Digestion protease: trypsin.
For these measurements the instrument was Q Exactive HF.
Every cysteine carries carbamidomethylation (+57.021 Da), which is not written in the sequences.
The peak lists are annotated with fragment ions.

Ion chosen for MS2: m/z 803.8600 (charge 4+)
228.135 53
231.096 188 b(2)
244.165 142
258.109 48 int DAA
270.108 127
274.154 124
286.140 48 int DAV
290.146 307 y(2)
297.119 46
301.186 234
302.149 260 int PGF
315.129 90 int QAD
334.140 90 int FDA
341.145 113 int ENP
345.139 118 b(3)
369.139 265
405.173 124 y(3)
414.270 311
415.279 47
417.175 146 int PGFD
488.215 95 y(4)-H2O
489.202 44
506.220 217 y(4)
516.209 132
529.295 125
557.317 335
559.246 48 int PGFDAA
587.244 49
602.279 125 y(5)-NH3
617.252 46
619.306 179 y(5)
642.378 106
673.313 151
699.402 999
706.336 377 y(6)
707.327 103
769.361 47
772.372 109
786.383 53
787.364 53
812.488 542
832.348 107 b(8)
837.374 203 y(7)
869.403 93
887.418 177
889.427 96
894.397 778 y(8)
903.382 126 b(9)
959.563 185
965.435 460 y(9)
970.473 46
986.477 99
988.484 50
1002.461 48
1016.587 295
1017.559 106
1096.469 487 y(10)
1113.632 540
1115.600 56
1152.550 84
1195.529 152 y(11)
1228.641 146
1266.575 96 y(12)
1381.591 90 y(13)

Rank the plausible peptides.
TENPGFDAALNTVQSSQADAVMAGMSITDDR (very likely, 90%)